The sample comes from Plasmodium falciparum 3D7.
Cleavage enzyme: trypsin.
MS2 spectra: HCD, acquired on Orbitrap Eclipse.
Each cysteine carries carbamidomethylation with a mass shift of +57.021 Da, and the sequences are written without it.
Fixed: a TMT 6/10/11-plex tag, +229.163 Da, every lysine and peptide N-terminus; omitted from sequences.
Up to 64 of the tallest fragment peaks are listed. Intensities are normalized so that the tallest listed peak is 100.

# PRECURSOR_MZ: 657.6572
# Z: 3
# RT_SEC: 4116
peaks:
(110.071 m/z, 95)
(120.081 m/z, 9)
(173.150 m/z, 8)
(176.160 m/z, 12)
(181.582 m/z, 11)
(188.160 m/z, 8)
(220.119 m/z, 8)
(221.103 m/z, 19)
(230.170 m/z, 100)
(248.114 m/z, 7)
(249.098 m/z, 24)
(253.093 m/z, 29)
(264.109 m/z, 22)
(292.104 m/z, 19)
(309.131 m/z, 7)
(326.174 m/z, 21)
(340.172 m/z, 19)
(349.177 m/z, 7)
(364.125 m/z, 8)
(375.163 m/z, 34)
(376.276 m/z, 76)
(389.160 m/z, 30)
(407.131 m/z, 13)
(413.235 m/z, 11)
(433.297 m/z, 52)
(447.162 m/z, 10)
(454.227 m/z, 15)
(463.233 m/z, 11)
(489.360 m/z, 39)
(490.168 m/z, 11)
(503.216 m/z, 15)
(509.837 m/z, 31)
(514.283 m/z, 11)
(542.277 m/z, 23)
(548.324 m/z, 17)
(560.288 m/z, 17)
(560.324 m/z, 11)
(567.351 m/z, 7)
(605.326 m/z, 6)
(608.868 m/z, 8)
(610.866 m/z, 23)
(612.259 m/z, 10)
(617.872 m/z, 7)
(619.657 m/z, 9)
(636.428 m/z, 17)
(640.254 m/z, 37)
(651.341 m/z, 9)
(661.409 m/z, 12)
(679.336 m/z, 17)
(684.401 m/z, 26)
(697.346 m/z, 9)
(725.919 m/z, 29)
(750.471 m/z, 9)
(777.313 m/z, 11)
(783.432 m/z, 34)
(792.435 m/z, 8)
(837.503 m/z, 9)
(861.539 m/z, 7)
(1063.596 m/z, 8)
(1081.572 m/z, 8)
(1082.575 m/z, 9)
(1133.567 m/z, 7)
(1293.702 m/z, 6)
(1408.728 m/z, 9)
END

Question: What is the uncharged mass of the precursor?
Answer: A neutral mass of 1969.950 Da follows from (m/z − 1.00728) × 3.

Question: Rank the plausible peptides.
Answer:
- S(+79.97)NEHIDESNFIK	confident

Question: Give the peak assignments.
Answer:
  110.071 immonium H
  120.081 immonium F
  230.170 cleaved tag
  340.172 b4-H3PO4++
  376.276 y1
  389.160 b4++
  413.235 b2-H3PO4
  454.227 b6-H3PO4++
  489.360 y2
  503.216 b6++
  542.277 b3-H3PO4
  612.259 a3
  636.428 y3
  640.254 b3
  679.336 b4-H3PO4
  750.471 y4
  777.313 b4
  837.503 y5
  1081.572 y7
  1082.575 y7 isotope

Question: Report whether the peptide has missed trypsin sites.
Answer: None.